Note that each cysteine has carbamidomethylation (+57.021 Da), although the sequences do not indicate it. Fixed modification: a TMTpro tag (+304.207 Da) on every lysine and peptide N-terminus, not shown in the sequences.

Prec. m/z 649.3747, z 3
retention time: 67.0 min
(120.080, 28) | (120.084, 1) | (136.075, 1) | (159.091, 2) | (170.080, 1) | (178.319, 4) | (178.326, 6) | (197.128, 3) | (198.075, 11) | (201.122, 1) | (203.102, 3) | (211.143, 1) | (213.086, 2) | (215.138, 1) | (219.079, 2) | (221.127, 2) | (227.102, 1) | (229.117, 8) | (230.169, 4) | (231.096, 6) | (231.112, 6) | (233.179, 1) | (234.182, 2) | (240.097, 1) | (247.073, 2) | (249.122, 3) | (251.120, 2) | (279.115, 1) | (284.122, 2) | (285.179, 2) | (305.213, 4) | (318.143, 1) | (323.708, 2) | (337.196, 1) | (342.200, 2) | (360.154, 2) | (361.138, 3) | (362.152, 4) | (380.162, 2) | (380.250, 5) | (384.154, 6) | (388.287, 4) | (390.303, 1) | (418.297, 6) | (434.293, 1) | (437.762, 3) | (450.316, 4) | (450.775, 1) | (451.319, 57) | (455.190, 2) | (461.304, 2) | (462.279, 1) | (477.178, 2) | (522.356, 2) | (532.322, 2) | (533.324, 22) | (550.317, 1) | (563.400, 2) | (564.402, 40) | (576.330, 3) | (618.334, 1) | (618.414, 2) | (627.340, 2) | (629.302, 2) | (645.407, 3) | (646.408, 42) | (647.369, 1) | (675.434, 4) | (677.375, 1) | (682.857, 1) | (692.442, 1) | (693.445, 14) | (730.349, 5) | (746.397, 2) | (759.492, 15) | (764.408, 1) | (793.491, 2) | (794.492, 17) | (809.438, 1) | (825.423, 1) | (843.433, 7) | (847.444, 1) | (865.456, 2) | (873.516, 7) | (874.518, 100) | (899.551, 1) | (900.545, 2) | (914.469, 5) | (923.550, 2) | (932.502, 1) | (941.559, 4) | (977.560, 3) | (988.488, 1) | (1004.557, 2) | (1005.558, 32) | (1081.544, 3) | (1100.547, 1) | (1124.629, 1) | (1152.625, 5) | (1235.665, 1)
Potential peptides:
#1 LDILDMFTEIK (confidence 99%)
Backbone bonds with an ion: 10 of 10
From protein: Adenylosuccinate synthetase isozyme 2 (ADSS2, P30520)
Location: 363-373
Taxon: Homo sapiens
Fragment ions: 120.080 = imm F | 201.122 = internal DI-CO | 203.102 = internal TE-CO | 213.086 = internal TE-H2O | 219.079 = internal DM-CO | 221.127 = internal FT-CO | 229.117 = internal DI | 231.096 = internal TE | 231.112 = internal FT-H2O | 247.073 = internal DM | 249.122 = internal FT | 251.120 = internal MF-CO | 279.115 = internal MF | 305.213 = intact tag | 342.200 = internal DIL | 362.152 = internal MFT-H2O | 380.162 = internal MFT | 390.303 = a1 | 418.297 = b1 | 434.293 = y1-NH3 | 451.319 = y1 | 462.279 = y5-H2O^2+ | 533.324 = b2 | 564.402 = y2 | 618.414 = a3 | 646.408 = b3 | 675.434 = y3-H2O | 693.445 = y3 | 759.492 = b4 | 794.492 = y4 | 874.518 = b5 | 923.550 = y5-H2O | 941.559 = y5 | 977.560 = a6 | 1005.558 = b6 | 1124.629 = a7 | 1152.625 = b7 | 1235.665 = b8-H2O

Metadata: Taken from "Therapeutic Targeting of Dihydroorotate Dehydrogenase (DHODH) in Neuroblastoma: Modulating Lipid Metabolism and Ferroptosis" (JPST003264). Sample origin: Homo sapiens. Sample conditions: strain: SK-N-BE(2)C; material: cells; medium: DMEM with 10% fetal bovine serum; mixed conditions: Regorafenib vs DMSO vehicle, DHODH shRNA knockdown vs LacZ control; fraction: fraction 7. Proteins were subjected to digestion with trypsin. Fragmentation: HCD; instrument: Orbitrap Fusion Lumos.